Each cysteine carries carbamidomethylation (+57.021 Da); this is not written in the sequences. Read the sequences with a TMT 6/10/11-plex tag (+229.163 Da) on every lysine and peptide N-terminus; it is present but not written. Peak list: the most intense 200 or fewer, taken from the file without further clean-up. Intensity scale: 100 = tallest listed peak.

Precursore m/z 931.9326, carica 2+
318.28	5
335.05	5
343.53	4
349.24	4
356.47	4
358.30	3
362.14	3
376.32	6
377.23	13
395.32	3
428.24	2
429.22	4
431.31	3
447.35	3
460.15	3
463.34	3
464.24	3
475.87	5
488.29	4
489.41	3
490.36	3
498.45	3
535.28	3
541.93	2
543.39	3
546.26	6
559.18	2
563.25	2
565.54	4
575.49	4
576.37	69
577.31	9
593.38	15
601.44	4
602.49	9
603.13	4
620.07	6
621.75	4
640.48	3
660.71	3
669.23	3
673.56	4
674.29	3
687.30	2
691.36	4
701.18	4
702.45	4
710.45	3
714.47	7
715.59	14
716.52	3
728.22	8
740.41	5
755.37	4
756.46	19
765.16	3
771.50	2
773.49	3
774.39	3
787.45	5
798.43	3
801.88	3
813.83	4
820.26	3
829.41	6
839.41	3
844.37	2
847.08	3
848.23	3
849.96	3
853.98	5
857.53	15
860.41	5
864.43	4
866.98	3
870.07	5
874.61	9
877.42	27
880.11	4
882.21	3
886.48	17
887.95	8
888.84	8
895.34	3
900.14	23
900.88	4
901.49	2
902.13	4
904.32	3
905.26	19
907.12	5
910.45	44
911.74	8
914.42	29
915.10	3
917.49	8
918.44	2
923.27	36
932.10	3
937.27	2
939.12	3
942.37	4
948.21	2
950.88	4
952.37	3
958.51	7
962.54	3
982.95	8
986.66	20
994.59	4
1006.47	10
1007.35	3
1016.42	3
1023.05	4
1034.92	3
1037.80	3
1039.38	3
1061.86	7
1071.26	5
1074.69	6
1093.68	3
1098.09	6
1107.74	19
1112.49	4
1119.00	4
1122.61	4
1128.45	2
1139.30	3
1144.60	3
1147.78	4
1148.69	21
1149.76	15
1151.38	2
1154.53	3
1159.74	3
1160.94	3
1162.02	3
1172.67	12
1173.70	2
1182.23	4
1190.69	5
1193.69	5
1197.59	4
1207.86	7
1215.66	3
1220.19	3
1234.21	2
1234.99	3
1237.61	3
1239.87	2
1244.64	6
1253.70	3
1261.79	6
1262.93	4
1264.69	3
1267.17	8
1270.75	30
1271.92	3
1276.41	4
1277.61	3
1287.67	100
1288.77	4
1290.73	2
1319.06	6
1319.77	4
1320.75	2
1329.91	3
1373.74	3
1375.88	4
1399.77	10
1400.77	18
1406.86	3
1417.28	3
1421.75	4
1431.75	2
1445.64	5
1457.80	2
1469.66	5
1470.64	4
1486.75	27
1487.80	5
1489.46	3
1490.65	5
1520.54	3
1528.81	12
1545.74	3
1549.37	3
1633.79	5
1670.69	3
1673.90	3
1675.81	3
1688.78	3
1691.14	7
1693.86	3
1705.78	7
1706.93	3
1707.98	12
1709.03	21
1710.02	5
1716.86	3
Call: FSEYTEWDLQCR
Conf.: high
Lower-ranked matches: nothing close
PTMs: only the fixed ones | Error: -0.1 ppm | Explained intensity: 37% | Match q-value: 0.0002 | Source protein: Alpha-mannosidase 2 (Man2a1, P27046) | Residues: 428-439 | Species: Mus musculus | Measured neutral mass: 1861.851 Da
Peak identities: b1+ at 377.23; y3+ at 463.34; b3-H2O+ at 575.49; y4+ at 576.37; y4+ isotope at 577.31; b3+ at 593.38; b4+ at 756.46; b5+ at 857.53; y6+ at 877.42; prec-H2O++ at 923.27; b6+ at 986.66; y7+ at 1006.47; y7+ isotope at 1007.35; y8+ at 1107.74; b7+ at 1172.67; b7+ isotope at 1173.70; y9+ at 1270.75; y9+ isotope at 1271.92; b8+ at 1287.67; b8+ isotope at 1288.77; y10+ at 1399.77; b9+ at 1400.77; y11-NH3+ at 1469.66; y11-NH3+ isotope at 1470.64; y11+ at 1486.75; y11+ isotope at 1487.80; b10+ at 1528.81; b11+ at 1688.78

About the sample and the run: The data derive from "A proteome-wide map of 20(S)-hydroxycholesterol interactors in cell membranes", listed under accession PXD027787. The sample originates from Mus musculus. Conditions of this sample: strain: NIH3T3; material: cell lysate; extract: biotinylated 20(S)-hydroxycholesterol probe pulldown; method: TMT10plex labelling, real-time search. Cleavage enzyme: trypsin. The fragments were produced by CID. Fragment masses are of low resolution, good to about 0.5 m/z.